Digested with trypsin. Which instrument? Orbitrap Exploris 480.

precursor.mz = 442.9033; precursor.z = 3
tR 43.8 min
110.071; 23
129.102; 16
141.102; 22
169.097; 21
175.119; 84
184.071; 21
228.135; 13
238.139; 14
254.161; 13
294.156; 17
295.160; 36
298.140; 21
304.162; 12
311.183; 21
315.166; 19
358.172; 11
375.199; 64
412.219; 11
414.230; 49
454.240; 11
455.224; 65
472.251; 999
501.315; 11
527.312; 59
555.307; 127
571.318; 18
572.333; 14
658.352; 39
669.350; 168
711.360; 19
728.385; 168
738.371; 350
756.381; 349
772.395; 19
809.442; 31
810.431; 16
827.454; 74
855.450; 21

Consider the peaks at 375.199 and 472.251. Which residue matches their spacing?
Subtraction gives 97.052, which matches the residue mass of proline (P) (97.053).

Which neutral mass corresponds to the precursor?
It is 1325.688 Da, since (m/z − 1.00728) × 3 gives that value.

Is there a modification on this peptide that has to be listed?
Nope.

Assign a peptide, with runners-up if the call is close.
RPGMINSVPAER
Posterior probability: 0.99

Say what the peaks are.
141.102 [internal-PA-CO], 169.097 [internal-PA], 175.119 [y1], 228.135 [internal-IN], 254.161 [b2], 294.156 [b3-NH3], 298.140 [internal-PAE], 304.162 [y2], 311.183 [b3], 315.166 [internal-INS], 358.172 [y3-NH3], 375.199 [y3], 454.240 [y4-H2O], 455.224 [y4-NH3], 472.251 [y4], 527.312 [a5], 555.307 [b5], 571.318 [y5], 658.352 [y6], 669.350 [b6], 728.385 [a7], 738.371 [b7-H2O], 756.381 [b7], 772.395 [y7], 827.454 [a8], 855.450 [b8]

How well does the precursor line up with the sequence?
Calc. m/z 442.9031, error +0.5 ppm.

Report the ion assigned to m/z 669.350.
That's b6 at m/z 669.350, in other words the first 6 residues (RPGMIN), charge 1+.

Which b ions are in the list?
b2, b3, b5, b6, b7 and b8.